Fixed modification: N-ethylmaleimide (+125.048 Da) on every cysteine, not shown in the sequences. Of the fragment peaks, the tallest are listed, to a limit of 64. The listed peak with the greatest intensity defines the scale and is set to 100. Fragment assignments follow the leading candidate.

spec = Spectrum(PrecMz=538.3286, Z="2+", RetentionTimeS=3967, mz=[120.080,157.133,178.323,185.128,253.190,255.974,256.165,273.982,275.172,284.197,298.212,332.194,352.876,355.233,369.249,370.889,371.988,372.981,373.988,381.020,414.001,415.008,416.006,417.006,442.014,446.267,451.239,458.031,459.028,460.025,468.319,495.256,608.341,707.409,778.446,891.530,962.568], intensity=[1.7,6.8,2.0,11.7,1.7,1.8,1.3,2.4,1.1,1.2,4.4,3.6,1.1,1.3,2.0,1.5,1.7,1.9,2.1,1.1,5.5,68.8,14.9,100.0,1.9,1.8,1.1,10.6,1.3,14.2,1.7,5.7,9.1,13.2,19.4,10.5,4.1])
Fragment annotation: y3+ 275.172; y4+ 332.194; y5+ 495.256; y6+ 608.341; y7+ 707.409; y8+ 778.446; y9+ 891.530; y9++ 446.267; y10+ 962.568; b2+ 185.128; b3+ 298.212; b4+ 369.249; b5+ 468.319; a2+ 157.133; internal AIA 256.165; internal IAV 284.197; internal AIAV 355.233
Candidates, best first: {"LAIAVLYGAGK": "99%"}
Mods: none
Theoretical neutral mass: 1074.6437 Da
Precursor error: -1.0 ppm
Intensity explained: 29%
Observed mass: 1074.643 Da
Order taken from the database: A9-K11

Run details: The study's record names Yarrowia lipolytica and Rhodotorula toruloides. The protease used was trypsin. Fragmentation by HCD.